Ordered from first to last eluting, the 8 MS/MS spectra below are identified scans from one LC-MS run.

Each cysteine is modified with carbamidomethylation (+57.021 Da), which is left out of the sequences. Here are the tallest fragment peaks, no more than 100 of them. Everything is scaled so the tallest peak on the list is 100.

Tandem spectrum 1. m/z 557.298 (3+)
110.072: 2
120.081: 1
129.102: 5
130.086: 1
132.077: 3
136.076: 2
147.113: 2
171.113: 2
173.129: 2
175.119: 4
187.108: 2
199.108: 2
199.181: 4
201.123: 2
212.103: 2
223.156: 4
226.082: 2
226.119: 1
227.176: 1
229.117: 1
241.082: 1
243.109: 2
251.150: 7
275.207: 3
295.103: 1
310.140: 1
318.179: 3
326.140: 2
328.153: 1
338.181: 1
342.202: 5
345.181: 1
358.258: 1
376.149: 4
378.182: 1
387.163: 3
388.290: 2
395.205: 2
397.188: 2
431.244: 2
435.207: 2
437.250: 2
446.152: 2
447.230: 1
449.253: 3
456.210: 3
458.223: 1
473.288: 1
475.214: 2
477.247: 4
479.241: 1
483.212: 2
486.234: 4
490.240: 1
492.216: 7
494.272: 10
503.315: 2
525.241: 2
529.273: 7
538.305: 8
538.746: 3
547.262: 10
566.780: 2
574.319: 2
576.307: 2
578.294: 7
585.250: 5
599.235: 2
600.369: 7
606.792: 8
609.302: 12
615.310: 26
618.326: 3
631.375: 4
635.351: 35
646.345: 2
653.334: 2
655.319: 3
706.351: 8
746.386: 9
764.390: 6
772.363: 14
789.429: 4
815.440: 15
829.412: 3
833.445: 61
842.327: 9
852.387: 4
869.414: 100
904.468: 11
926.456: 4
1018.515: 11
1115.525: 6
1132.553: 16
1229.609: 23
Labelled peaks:
- y1-H2O, 129.10
- y1-NH3, 130.09
- y1, 147.11
- a2, 199.18
- int LD-CO, 201.12
- int PN, 212.10
- b2, 227.18
- int LD, 229.12
- y2, 275.21
- b3, 342.20
- int NNAS, 387.16
- y3, 388.29
- int SDQD, 446.15
- y4, 503.32
- y10++, 566.78
- y11-NH3++, 606.79
- y11++, 615.31
- y5, 631.38
- b6-NH3, 635.35
- y7-H2O, 815.44
- y7, 833.45
- y8, 904.47
- y9, 1018.52
- y10-NH3, 1115.53
- y10, 1132.55
- y11, 1229.61
Proposed sequence: ILDVPNNASDQDIKK
ID confidence: 99%

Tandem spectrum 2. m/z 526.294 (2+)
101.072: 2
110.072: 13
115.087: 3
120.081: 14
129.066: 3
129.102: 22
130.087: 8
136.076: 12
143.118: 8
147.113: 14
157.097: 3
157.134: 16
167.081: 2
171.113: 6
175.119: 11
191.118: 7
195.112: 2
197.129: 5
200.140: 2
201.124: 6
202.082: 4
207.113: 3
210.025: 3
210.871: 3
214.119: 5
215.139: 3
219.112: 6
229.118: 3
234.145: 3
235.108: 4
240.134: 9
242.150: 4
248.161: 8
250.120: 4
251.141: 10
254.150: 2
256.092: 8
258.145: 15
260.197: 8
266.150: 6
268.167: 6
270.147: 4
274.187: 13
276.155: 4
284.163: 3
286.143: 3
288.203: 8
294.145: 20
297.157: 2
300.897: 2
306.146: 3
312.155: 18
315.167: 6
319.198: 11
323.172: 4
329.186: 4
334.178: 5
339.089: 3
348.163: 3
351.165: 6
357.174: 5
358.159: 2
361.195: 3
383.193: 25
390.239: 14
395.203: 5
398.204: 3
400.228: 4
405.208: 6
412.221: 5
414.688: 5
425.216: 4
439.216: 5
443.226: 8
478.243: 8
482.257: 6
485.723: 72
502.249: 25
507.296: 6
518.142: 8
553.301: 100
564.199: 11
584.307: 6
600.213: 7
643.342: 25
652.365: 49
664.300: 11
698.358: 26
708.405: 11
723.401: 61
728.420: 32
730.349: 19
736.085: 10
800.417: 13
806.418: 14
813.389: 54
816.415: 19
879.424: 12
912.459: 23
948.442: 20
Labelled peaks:
- a1, 101.07
- y1-H2O, 129.10
- y1-NH3, 130.09
- Imm-Y, 136.08
- y1, 147.11
- y2, 248.16
- int YAA, 306.15
- b3-NH3, 312.16
- y3, 319.20
- b3, 329.19
- int AVY, 334.18
- b4-NH3, 383.19
- y4, 390.24
- b5-NH3, 482.26
- y5, 553.30
- y6, 652.37
- y7, 723.40
Proposed sequence: QTVAVYAATK
ID confidence: 99%

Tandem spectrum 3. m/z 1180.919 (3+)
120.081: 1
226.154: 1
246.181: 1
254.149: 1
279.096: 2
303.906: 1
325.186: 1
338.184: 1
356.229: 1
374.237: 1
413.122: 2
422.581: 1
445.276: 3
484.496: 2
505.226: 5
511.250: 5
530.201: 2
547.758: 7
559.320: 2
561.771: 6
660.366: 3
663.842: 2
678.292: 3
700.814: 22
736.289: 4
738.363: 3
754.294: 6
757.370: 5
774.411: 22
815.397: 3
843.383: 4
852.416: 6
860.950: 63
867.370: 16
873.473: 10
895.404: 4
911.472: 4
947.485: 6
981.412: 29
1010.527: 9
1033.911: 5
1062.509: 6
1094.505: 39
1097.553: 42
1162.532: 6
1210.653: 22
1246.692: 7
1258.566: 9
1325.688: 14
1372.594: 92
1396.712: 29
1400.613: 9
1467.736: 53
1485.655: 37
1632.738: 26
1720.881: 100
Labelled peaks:
- Imm-F, 120.08
- y2, 246.18
- int PGV, 254.15
- int YD, 279.10
- int PGVA, 325.19
- y3-H2O, 356.23
- y3, 374.24
- y4, 445.28
- int PGVAAD, 511.25
- y5, 559.32
- y6, 660.37
- y7-NH3, 757.37
- y7, 774.41
- y17++, 860.95
- y8, 873.47
- y18++, 911.47
- y9, 1010.53
- y10, 1097.55
- y11, 1210.65
- y12, 1325.69
- y13, 1396.71
- y14, 1467.74
- y17, 1720.88
Proposed sequence: MNSQVSHLNLYDLFGTPGVAADISHVNTNAQVK
ID confidence: 90%

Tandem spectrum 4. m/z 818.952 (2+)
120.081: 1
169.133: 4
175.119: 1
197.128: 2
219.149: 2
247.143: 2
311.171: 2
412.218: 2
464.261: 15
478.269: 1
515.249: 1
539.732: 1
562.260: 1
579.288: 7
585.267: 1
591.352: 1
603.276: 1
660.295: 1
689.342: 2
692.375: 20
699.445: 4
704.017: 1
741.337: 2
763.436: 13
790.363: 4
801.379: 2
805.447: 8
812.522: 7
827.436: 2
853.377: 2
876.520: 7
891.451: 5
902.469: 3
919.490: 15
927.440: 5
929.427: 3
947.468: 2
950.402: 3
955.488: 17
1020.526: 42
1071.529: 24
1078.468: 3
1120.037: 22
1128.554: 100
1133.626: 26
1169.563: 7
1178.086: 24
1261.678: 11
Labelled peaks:
- Imm-F, 120.08
- a2, 219.15
- b2, 247.14
- y4, 478.27
- y5, 591.35
- y7, 763.44
- y8-CH4SO, 812.52
- y8, 876.52
Proposed sequence: VFATDNLIATLM(ox)AIK
ID confidence: 90%

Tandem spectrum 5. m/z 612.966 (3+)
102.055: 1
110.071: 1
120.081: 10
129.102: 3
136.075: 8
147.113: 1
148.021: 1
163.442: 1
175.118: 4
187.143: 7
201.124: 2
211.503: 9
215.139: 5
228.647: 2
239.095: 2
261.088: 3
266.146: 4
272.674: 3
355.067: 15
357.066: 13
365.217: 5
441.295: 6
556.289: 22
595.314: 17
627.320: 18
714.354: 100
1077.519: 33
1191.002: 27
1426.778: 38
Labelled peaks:
- Imm-E, 102.06
- Imm-F, 120.08
- Imm-Y, 136.08
- y1, 175.12
- a2, 187.14
- int LS, 201.12
- b2, 215.14
- int ME, 261.09
- y4, 556.29
- y5, 627.32
- y6, 714.35
- y9, 1077.52
Proposed sequence: TLVDMEASYLSASFFR
ID confidence: 90%

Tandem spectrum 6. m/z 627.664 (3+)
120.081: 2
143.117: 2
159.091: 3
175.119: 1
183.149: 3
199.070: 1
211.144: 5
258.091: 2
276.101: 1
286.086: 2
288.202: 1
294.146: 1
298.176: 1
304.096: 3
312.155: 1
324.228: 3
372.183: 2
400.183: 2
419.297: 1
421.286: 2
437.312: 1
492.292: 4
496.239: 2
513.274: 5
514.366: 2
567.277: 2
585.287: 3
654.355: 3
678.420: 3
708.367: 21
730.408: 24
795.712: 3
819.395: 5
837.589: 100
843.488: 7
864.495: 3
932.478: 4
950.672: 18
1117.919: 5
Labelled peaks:
- Imm-F, 120.08
- y1, 175.12
- y2, 288.20
- b3, 298.18
- y4, 492.29
- y6, 708.37
- y7-NH3, 819.40
- b9, 932.48
Proposed sequence: LSPSTVEAFLQSEGFLR
ID confidence: 90%

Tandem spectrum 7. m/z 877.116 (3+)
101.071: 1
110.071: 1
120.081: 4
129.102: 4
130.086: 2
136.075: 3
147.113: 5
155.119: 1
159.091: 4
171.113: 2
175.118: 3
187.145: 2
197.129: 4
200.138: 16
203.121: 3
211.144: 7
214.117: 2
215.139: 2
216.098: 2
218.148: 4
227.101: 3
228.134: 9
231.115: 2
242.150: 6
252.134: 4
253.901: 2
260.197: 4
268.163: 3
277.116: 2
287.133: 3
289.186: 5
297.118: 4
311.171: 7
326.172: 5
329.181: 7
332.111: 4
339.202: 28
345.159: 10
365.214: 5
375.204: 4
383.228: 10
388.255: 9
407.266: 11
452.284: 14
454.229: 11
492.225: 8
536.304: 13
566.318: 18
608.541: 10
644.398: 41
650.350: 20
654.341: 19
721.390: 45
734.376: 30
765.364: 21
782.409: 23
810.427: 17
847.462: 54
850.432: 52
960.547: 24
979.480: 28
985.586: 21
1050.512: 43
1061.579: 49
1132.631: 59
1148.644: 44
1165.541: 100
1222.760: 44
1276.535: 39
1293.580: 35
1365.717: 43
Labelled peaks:
- Imm-Q, 101.07
- Imm-F, 120.08
- y1-H2O, 129.10
- y1-NH3, 130.09
- y1, 147.11
- int LT-CO, 187.15
- int LT-H2O, 197.13
- a2, 200.14
- int PL, 211.14
- int LT, 215.14
- int NT, 216.10
- b2, 228.13
- int LQ, 242.15
- y2, 260.20
- int EF, 277.12
- b3-H2O, 311.17
- int DPL, 326.17
- b3, 329.18
- int PLQ, 339.20
- y3, 407.27
- int PLQI, 452.28
- int DPLQ, 454.23
- y4, 536.30
- y5, 650.35
- b6, 654.34
- y6, 721.39
- b7-NH3, 765.36
- b7, 782.41
- y7, 850.43
- y8, 979.48
- y9, 1050.51
- y10, 1165.54
- y11, 1293.58
Proposed sequence: NLTDPLQINTLLQDAEEANEFLK
ID confidence: 99%

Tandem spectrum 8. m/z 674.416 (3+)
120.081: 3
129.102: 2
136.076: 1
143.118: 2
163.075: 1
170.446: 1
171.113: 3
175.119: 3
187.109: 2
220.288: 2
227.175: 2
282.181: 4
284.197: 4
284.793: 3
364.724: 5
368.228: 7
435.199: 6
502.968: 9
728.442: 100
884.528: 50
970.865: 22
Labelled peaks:
- Imm-F, 120.08
- a2, 143.12
- b2, 171.11
- y1, 175.12
- int LI, 227.18
- int APL, 282.18
- b3, 284.20
- y6++, 364.72
- y3-NH3, 368.23
- y6, 728.44
- y8, 884.53
Proposed sequence: GLIFGAPLAIALGVPFVPLR
ID confidence: 90%

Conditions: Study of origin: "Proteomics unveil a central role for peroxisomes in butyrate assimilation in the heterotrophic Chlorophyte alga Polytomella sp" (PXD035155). Organism of origin: Polytomella sp. SAG 198.80. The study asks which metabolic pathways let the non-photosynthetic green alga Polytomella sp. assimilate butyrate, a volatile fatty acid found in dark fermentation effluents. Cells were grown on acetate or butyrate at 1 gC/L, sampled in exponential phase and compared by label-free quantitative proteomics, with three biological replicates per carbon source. Sample conditions: strain: SAG 198.80; material: cells; medium: HBP medium with butyrate (1 gC/L); time: exponential growth phase. Enzyme: trypsin. Acquisition was done on Q Exactive HF.